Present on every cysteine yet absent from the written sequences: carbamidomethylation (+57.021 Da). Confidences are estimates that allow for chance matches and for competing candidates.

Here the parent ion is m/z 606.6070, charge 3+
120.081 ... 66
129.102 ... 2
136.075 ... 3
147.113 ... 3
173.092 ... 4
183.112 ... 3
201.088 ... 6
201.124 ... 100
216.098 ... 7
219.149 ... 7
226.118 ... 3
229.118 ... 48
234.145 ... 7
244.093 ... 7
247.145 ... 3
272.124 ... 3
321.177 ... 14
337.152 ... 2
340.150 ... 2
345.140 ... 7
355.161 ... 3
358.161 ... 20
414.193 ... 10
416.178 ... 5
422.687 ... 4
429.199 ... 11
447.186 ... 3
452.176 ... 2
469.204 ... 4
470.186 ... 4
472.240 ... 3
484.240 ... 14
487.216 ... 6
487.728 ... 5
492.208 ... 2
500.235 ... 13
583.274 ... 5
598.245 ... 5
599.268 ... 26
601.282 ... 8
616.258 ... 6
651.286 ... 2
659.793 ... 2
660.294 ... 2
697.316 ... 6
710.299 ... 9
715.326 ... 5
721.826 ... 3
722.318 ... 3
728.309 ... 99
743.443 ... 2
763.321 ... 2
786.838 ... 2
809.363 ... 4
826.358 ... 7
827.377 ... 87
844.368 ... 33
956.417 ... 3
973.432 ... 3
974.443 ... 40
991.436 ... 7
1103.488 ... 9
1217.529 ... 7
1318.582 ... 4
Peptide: DLEAATNEFVEDYSSK (prob. 99%)
Modifications: none; Chemical formula: C78H116N18O32; Monoisotopic mass: 1816.8003 Da; Precursor error: -0.6 ppm; Share of listed intensity explained: 93%; Bond coverage: 14 of 15; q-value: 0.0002; Source protein: Pre-mRNA-splicing factor ATP-dependent RNA helicase-like protein cdc28 (cdc28, Q10752); Location: 195-210; Organism: Schizosaccharomyces pombe; Precursor neutral mass: 1816.799 Da; Residues whose order the peaks leave open: D1-L2
Fragment matches: 120.081 [immonium F], 129.102 [y1-H2O+], 136.075 [immonium Y], 147.113 [y1+], 173.092 [AT internal], 201.088 [EA internal], 201.124 [a2+], 216.098 [TN internal], 219.149 [FV-CO internal], 229.118 [b2+], 234.145 [y2+], 244.093 [NE internal], 247.145 [FV internal], 272.124 [EAA internal], 321.177 [y3+], 340.150 [b3-H2O+], 345.140 [TNE internal], 358.161 [b3+], 414.193 [y7++], 416.178 [ATNE internal], 429.199 [b4+], 472.240 [a5+], 484.240 [y4+], 487.728 [y8++], 492.208 [TNEF internal], 500.235 [b5+], 583.274 [b6-H2O+], 599.268 [y5+], 601.282 [b6+], 651.286 [y11-NH3++], 659.793 [y11++], 660.294 [y11++ isotope], 697.316 [b7-H2O+], 710.299 [y6-H2O+], 715.326 [b7+], 721.826 [y13-H2O++], 722.318 [y13-NH3++], 728.309 [y6+], 786.838 [y14-NH3++], 809.363 [y7-H2O+], 826.358 [b8-H2O+], 827.377 [y7+], 844.368 [b8+], 973.432 [b9-H2O+], 974.443 [y8+], 991.436 [b9+], 1103.488 [y9+], 1217.529 [y10+], 1318.582 [y11+]

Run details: Sample origin: Schizosaccharomyces pombe. Experimental condition: strain: h- cwf28-TAP::KanMX4; genotype: Cwf28 C-terminally TAP-tagged; material: tandem affinity purification eluate from cells; treatment: bait: Cwf28-TAP; medium: YE + 5S, 32 °C; extract: tandem affinity purification, tryptic digest. The protease here was trypsin. For these measurements the instrument was LTQ Orbitrap Elite and fragmentation was done by HCD.